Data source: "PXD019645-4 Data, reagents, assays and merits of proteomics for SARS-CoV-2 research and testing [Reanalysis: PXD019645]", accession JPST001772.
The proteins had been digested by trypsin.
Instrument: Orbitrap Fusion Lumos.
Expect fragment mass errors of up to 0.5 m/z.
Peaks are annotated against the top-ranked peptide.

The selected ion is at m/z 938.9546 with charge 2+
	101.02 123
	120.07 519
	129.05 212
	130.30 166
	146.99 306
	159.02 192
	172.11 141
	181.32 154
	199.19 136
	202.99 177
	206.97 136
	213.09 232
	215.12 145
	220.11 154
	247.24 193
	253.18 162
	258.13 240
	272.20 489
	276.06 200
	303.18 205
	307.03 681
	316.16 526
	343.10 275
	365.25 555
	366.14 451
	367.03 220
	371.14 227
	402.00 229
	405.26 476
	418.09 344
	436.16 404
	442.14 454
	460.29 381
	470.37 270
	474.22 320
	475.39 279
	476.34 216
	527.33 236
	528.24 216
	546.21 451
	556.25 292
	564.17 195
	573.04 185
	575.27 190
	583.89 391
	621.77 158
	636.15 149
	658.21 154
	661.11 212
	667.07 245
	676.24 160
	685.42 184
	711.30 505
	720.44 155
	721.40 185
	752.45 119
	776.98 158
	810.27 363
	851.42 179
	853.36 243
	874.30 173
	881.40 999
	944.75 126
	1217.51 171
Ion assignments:
146.99 → y1+ +K
307.03 → y2+ +C(+57.02)
436.16 → y3+ +E
564.17 → y4+ +Q
711.30 → y5+ +F
810.27 → y6+ +V
470.37 → b4+
527.33 → b5+ +G
752.45 → b7+ +PQ
881.40 → b8+ +E
583.89 → b10++ +WV
129.05 → y1-H2O+
253.18 → b2-NH3+
442.14 → a4+
120.07 → F immonium
159.02 → W immonium
Call: LRAEGPQEWVFQEC(+57.02)K
Confidence: 0.99
Calculated mass: 1875.8938 Da
Precursor mass error: +0.5 ppm
Cleavages seen: 10 of 14
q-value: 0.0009
Order not shown by the fragments: L1-E4, P6-Q7